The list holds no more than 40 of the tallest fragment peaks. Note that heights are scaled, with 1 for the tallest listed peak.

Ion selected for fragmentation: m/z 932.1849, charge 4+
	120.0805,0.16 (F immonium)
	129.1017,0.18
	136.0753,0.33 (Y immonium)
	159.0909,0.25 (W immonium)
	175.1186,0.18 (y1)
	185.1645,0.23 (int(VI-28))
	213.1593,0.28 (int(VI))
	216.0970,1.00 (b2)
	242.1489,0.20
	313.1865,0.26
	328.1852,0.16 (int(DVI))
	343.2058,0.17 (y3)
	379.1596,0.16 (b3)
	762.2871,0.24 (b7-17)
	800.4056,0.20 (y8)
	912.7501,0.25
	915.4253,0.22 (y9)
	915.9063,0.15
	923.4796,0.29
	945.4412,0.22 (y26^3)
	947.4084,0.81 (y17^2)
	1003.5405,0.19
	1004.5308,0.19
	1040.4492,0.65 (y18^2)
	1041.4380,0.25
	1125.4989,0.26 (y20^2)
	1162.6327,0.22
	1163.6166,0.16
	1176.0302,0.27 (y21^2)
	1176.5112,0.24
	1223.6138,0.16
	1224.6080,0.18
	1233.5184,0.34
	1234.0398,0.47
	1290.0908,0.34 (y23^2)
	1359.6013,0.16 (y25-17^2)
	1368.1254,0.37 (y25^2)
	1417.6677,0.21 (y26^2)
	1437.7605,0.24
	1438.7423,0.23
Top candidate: TNYGEDVIVGVLDTGIWPEHESFHDDGM[+15.9949]GPVPAR, 90%
Modified residues: oxidation on M28
Elemental formula: C164H241N43O55S
Monoisotopic mass: 3724.7104 Da
Precursor mass error: +0.0 ppm
Matched intensity: 62%
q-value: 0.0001
Observed mass: 3724.710 Da
Residues whose order the peaks leave open: T1-N2, G4-I8, G10-V11, L12-D13, G15-I16, P18-D25, G27-V31, P32-A33

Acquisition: In terms of species, the sample is from Marchantia polymorpha. Conditions of this sample: run type: fraction series; material: thallus with rhizoids; pooled conditions: Tak-1, Tak-2, Mpfer-1, Mpmri-1; extract: strong cation exchange fractionation; fraction: SCX fraction 8. Protease used: trypsin. Peptides were fragmented with HCD and the spectra were recorded on Q Exactive Plus.